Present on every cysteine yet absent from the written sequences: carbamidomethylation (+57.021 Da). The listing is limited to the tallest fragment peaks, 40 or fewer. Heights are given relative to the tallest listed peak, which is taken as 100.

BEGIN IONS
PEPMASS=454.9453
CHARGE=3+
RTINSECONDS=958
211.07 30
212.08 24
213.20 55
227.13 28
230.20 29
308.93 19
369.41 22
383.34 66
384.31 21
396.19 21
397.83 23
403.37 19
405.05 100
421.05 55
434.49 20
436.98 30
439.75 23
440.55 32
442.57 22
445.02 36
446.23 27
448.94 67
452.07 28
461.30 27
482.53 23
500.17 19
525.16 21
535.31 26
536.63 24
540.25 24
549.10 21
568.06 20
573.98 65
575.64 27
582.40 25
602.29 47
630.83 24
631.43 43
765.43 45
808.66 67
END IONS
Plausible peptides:
- TKVLLPEHVK[Carbamyl]R, probability 85%
- other, probability 15%
Mods: carbamylation on K10 | Molecular formula: C61H107N19O16 | Theoretical neutral mass: 1361.8143 Da | Precursor mass error: -0.2 ppm | Share of listed intensity explained: 27% | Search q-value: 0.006 | Protein: Dolichyl-diphosphooligosaccharide--protein glycosyltransferase subunit 1 (ribo-1, Q9GZH4) | Taxon: Caenorhabditis elegans | Order taken from the database: V3-L4, P6-E7, H8-R11
Assignments:
582.40,y4
808.66,y6 +PE
405.05,y6 2+
461.30,y7 2+ +L
631.43,y10 2+ +KVL
230.20,b2 +TK
448.94,precursor-H2O 3+

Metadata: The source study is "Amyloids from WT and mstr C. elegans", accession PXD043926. The sample analysed here came from Caenorhabditis elegans. Experimental condition: strain: N2; genotype: wild type; material: whole worms; time: young adult; extract: amyloid enrichment (water-recovered, NaCl-precipitated insoluble fraction). The peptides come from proteins digested with trypsin. Which instrument and fragmentation? Orbitrap Fusion Lumos and HCD. Fragment masses are of low resolution, good to about 0.5 m/z.